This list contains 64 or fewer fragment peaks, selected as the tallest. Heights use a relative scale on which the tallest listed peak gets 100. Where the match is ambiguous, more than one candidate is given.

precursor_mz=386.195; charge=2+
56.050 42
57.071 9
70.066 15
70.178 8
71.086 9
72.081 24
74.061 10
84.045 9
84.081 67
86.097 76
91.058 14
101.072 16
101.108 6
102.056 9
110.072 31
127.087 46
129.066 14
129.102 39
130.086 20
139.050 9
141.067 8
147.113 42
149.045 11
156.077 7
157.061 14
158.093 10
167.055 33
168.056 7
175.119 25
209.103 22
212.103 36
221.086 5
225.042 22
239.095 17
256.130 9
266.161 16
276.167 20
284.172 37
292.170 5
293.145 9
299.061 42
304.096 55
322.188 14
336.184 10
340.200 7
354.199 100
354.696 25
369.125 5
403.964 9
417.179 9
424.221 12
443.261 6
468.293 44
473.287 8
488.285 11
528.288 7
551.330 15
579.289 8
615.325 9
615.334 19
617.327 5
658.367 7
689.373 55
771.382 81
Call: (fo)-GAM(ox)LAHK
Est. probability: 85%
PTMs: formylation on the N-terminus and oxidation on M3
Molecular formula: C32H54N10O10S
Matched intensity: 44%
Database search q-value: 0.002
Protein match: Dihydrolipoyl dehydrogenase (lpdG, Q9I3D1)
Taxon: Pseudomonas aeruginosa
Residues whose order the peaks leave open: G1-A2
Peak assignments: 147.113 is y1 +K, 284.172 is y2 +H, 468.293 is y4 +LA, 615.325 is y5 +M(ox), 157.061 is b2 +(fo)-GA, 304.096 is b3 +M(ox), 417.179 is b4 +L, 129.102 is y1-H2O, 130.086 is y1-NH3, 266.161 is y2-H2O, 551.330 is y5-CH4SO, 139.050 is b2-H2O, 424.221 is b5-CH4SO, 129.066 is a2, 771.382 is parent, 322.188 is int(LAH), 84.081 is K-NH3 immonium, 86.097 is L/I immonium, 101.108 is K immonium, 110.072 is H immonium

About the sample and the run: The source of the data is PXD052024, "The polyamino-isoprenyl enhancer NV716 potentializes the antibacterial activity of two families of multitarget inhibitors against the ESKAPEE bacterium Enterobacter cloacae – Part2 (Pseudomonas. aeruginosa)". The specimen is from Pseudomonas aeruginosa BWHPSA046. Sample conditions: strain: PAO1; material: total cell lysate; extract: streptavidin enrichment of desthiobiotin-clicked proteins. Enzymatic digestion was performed using trypsin. The instrument was Q Exactive Plus. Note that fragments of known charge are reported as if singly charged.